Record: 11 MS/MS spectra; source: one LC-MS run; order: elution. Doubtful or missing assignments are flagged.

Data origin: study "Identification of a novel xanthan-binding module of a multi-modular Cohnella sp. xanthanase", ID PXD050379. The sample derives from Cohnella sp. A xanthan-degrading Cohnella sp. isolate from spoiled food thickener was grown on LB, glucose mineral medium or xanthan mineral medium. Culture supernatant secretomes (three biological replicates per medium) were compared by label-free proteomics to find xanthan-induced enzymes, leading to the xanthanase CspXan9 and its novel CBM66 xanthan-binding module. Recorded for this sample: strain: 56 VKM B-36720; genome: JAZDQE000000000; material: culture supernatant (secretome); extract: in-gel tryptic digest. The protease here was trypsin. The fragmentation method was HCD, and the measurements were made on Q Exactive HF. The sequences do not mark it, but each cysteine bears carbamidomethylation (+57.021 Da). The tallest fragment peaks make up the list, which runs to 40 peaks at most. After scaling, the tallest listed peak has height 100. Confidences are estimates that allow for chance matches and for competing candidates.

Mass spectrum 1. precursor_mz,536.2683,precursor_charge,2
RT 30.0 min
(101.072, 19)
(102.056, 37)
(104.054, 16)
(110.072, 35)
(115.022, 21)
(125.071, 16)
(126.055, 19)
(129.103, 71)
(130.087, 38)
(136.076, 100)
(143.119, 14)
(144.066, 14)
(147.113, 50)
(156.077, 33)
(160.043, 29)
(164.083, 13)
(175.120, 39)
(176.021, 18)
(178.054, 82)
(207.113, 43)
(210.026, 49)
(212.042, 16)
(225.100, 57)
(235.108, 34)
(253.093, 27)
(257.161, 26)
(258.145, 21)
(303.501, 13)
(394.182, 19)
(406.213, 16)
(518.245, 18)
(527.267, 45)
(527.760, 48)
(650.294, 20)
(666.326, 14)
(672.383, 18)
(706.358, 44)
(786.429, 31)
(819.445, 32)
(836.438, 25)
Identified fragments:
147.113	y1
406.213	y3
706.358	y6
819.445	y7
253.093	b2
666.326	b6
129.103	y1-H2O
130.087	y1-NH3
257.161	y2-H2O
258.145	y2-NH3
225.100	a2
527.267	prec-H2O++
527.760	prec-NH3++
101.072	imm. Q
104.054	imm. M
110.072	imm. H
Peptide: N(+0.98)HISNVMQK
Conf.: 0.95
Monoisotopic mass: 1070.5179 Da
Matched intensity: 44%

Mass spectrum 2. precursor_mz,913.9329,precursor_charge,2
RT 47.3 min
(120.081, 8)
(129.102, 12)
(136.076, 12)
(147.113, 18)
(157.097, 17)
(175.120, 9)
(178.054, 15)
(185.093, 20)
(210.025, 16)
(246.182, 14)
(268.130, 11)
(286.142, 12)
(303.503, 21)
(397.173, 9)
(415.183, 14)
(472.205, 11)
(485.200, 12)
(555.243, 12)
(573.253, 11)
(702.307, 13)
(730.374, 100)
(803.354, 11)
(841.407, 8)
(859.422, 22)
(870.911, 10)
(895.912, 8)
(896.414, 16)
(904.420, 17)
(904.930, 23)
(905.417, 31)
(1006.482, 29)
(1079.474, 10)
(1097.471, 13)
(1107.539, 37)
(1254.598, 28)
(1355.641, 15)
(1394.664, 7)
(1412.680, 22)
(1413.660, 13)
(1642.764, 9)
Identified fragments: no ion series assigned
Peptide: no peptide assigned

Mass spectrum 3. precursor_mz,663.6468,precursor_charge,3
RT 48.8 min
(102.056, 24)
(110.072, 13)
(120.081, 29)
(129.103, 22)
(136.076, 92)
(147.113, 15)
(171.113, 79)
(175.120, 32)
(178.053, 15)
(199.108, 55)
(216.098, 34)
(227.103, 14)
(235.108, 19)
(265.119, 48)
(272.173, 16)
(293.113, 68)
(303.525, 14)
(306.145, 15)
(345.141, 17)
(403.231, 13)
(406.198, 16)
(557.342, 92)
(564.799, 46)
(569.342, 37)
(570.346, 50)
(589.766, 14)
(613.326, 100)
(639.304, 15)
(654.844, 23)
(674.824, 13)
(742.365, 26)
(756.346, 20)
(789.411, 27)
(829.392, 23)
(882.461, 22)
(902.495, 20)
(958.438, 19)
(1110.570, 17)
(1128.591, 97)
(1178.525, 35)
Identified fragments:
175.120	y1
742.365	y6
829.392	y7
958.438	y8
1178.525	y10
589.766	y10++
639.304	y11++
674.824	y12++
756.346	y13++
293.113	b2
406.198	b3
265.119	a2
306.145	internal-AYA
102.056	imm. E
110.072	imm. H
120.081	imm. F
136.076	imm. Y
Peptide: YEIAYAVGYESPEHFGR picked at isotope +1
Conf.: 0.98
Monoisotopic mass: 1986.9112 Da
Matched intensity: 37%

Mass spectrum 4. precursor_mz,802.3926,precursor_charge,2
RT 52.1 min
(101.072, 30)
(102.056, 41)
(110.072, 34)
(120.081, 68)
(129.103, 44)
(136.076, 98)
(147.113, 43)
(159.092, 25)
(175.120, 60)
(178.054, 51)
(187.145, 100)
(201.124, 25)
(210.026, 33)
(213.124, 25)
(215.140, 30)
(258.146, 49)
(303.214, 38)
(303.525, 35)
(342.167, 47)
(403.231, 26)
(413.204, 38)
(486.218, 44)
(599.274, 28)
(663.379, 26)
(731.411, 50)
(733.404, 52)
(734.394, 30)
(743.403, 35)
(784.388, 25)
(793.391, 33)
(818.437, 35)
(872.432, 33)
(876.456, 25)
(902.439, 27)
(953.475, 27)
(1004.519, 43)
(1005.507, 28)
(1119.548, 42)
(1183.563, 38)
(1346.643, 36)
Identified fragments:
147.113	y1
876.456	y8
1183.563	y11
1346.643	y12
258.146	b3
129.103	y1-H2O
201.124	y2-NH3
793.391	prec-H2O++
102.056	imm. E
136.076	imm. Y
Peptide: TGVYGSYAVVEEMAK
Conf.: 0.80
Not ruled out: another sequence or form (confidence 0.20)

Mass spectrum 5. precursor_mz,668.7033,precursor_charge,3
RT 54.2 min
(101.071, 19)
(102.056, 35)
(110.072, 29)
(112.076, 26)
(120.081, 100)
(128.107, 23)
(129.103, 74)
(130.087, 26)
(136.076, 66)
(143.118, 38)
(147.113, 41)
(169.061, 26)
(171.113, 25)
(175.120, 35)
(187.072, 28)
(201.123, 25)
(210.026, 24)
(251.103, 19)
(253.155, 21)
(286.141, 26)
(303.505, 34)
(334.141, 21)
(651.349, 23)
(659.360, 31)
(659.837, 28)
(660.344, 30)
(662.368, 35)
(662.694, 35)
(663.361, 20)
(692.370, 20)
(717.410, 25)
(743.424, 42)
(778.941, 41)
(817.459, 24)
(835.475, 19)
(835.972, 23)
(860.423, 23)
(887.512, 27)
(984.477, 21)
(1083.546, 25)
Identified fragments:
147.113	y1
651.349	y12++
743.424	y14++
778.941	y15++
835.475	y16++
187.072	b2
334.141	b3
129.103	y1-H2O
130.087	y1-NH3
169.061	b2-H2O
102.056	a1
662.368	prec-H2O+++
662.694	prec-NH3+++
120.081	imm. F
835.972	y16++ iso1
Peptide: EGFIAALKDAGIEEGKNLK picked at isotope +1
Conf.: 0.90
Monoisotopic mass: 2002.0735 Da
Matched intensity: 45%

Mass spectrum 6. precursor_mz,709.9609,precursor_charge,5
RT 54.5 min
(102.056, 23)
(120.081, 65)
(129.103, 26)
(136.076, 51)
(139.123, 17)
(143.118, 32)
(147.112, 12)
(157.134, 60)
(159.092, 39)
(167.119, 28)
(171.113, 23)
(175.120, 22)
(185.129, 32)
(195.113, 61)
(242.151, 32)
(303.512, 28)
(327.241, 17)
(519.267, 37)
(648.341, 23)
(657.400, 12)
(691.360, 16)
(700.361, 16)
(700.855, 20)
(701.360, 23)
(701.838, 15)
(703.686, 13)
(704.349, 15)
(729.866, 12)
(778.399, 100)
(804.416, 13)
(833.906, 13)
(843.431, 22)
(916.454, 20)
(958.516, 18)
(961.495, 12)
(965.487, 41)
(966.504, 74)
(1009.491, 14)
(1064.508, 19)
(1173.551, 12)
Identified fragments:
175.120	y1
965.487	y9
648.341	y12++
729.866	y13++
778.399	y14++
519.267	y14+++
916.454	y16++
1009.491	y17++
185.129	b2
242.151	b3
167.119	b2-H2O
157.134	a2
143.118	internal-LG-CO
171.113	internal-LG
102.056	imm. E
120.081	imm. F
136.076	imm. Y
159.092	imm. W
Peptide: ALGISGEIGTTHNLYWFEPYTTKPEDVAAAHR picked at isotope +1
Conf.: 0.85
Not ruled out: another sequence or form (confidence 0.15)
Monoisotopic mass: 3543.7423 Da
Matched intensity: 58%

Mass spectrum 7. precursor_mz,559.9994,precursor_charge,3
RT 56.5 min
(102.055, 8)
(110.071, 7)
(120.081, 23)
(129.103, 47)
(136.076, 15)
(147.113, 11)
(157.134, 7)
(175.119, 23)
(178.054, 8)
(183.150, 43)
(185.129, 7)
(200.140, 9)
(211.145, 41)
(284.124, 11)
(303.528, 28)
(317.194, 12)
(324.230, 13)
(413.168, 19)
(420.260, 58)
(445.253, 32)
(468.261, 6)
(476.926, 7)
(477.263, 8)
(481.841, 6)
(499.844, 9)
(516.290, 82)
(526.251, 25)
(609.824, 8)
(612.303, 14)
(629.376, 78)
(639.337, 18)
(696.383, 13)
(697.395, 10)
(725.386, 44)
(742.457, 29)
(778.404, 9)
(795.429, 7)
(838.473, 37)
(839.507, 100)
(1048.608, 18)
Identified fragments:
175.119	y1
317.194	y3
445.253	y4
516.290	y5
629.376	y6
742.457	y7
839.507	y8
420.260	y8++
200.140	b2
612.303	b6
725.386	b7
838.473	b8
468.261	b9++
1048.608	b10
157.134	internal-LA-CO
183.150	internal-LP-CO
185.129	internal-LA
211.145	internal-LP
284.124	internal-PDA
324.230	internal-LLP
413.168	internal-PDAE
526.251	internal-PDAEL
639.337	internal-PDAELL
102.055	imm. E
Peptide: AKPDAELLPLLAQAAR picked at isotope +1
Conf.: 0.99
Monoisotopic mass: 1675.9621 Da
Matched intensity: 77%

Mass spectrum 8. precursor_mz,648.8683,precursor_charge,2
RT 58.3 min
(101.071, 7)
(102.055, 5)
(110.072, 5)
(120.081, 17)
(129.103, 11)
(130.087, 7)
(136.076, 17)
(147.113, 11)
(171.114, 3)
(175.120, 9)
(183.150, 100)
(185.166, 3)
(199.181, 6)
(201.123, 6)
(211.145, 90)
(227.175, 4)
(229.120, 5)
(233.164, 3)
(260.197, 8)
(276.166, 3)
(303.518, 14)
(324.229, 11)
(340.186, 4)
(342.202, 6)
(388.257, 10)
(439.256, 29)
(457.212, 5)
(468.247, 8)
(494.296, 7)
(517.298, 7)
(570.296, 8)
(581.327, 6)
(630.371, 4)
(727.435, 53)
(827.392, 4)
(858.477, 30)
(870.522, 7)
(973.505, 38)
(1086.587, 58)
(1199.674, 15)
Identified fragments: no ion series assigned
Peptide: no peptide assigned

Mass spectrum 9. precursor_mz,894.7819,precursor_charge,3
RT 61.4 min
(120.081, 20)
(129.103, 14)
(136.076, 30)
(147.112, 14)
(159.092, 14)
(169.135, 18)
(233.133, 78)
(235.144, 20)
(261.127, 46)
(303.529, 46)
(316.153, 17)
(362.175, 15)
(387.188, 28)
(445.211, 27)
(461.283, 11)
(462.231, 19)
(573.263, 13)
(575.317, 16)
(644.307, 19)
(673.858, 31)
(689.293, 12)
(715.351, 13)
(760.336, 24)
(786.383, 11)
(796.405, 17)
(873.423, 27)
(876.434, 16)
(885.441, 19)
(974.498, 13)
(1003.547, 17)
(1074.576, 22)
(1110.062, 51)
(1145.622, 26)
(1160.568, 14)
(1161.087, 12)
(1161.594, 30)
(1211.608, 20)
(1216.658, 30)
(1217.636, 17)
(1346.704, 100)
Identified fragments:
147.112	y1
461.283	y4
1346.704	y12
673.858	y12++
1110.062	y19++
1160.568	y20++
261.127	b2
362.175	b3
129.103	y1-H2O
445.211	b4-H2O
233.133	a2
573.263	internal-PFQEA
644.307	internal-PFQEAA
689.293	internal-PWFEE
120.081	imm. F
159.092	imm. W
Peptide: M(+15.99)ITTPWFEEAIPFQEAAEIGTRK picked at isotope +1
Conf.: 0.90
Monoisotopic mass: 2680.3207 Da
Matched intensity: 48%

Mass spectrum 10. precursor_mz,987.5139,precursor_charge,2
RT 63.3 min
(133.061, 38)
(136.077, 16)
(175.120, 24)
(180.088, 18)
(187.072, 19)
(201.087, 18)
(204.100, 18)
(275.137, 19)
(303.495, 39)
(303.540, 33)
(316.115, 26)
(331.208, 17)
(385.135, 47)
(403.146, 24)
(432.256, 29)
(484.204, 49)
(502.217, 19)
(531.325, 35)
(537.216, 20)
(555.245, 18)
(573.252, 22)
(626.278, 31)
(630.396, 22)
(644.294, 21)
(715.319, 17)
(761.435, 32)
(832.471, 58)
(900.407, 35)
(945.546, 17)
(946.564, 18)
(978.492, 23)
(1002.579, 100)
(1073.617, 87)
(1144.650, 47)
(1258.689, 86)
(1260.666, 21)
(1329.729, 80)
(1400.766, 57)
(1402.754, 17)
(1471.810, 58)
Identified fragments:
175.120	y1
331.208	y3
432.256	y4
531.325	y5
630.396	y6
761.435	y7
832.471	y8
945.546	y9
1002.579	y10
1073.617	y11
1144.650	y12
1258.689	y13
1329.729	y14
1400.766	y15
1471.810	y16
187.072	b2
316.115	b3
403.146	b4
502.217	b5
573.252	b6
644.294	b7
715.319	b8
900.407	b10
385.135	b4-H2O
484.204	b5-H2O
555.245	b6-H2O
626.278	b7-H2O
978.492	prec-NH3++
201.087	internal-AE
Peptide: DAESVAAANAAGIAMVVTGVR picked at isotope +1
Conf.: 0.99
Monoisotopic mass: 1972.0048 Da
Matched intensity: 81%

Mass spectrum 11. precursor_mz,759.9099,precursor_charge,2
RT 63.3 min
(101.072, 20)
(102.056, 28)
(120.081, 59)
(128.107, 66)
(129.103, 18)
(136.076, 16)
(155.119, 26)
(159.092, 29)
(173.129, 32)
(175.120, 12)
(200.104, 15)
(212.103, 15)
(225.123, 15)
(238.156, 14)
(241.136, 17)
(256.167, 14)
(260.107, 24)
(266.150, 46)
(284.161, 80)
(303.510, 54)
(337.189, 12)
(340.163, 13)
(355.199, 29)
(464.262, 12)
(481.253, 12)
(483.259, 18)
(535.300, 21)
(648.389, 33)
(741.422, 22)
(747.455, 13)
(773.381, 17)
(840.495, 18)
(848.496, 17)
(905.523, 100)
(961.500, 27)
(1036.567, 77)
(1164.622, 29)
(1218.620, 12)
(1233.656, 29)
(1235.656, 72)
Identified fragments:
175.120	y1
464.262	y4
535.300	y5
648.389	y6
747.455	y7
848.496	y8
905.523	y9
1036.567	y10
1164.622	y11
1235.656	y12
284.161	b2
355.199	b3
483.259	b4
1218.620	y12-NH3
266.150	b2-H2O
337.189	b3-H2O
128.107	a1
256.167	a2
200.104	internal-QA
260.107	internal-QM
101.072	imm. Q
120.081	imm. F
Peptide: (+42.01)-LQAQMGTVIAAFAR
Conf.: 0.75
Not ruled out: another sequence or form (confidence 0.25)